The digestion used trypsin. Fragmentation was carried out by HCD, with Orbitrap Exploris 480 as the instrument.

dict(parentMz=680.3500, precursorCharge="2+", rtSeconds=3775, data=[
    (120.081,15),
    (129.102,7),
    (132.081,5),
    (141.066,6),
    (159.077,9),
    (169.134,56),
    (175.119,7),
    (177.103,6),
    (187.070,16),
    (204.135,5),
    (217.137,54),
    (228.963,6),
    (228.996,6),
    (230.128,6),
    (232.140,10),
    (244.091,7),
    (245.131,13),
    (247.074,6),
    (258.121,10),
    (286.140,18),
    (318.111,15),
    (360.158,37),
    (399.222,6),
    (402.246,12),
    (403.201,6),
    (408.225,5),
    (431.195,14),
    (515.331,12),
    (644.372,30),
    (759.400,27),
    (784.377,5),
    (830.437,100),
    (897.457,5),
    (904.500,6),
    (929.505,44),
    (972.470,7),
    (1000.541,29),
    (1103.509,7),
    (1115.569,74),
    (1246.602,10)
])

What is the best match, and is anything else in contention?
1. LMDAVADELGLGR (99%)

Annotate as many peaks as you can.
830.437 [y(8)]; 1115.569 [y(11)]; 217.137 [a(2)]; 929.505 [y(9)]; 360.158 [b(3)]; 644.372 [y(6)]; 1000.541 [y(10)]; 759.400 [y(7)]; 286.140 [int. DAV]; 187.070 [int. DA]; 318.111 [int. MDA]; 431.195 [b(4)]; 245.131 [b(2)]; 515.331 [y(5)]; 402.246 [y(4)]; 1246.602 [y(12)]; 232.140 [y(2)]; 159.077 [int. DA-28]; 175.119 [y(1)]; 247.074 [int. MD]; 403.201 [a(4)]

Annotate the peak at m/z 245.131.
What appears at m/z 245.131 is b(2), namely the first 2 residues (LM), charge 1+.

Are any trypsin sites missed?
No.

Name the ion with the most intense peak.
m/z 830.437 is labelled y(8), which refers to the last 8 residues (ADELGLGR), charge 1+.

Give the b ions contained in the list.
b2, b3 and b4.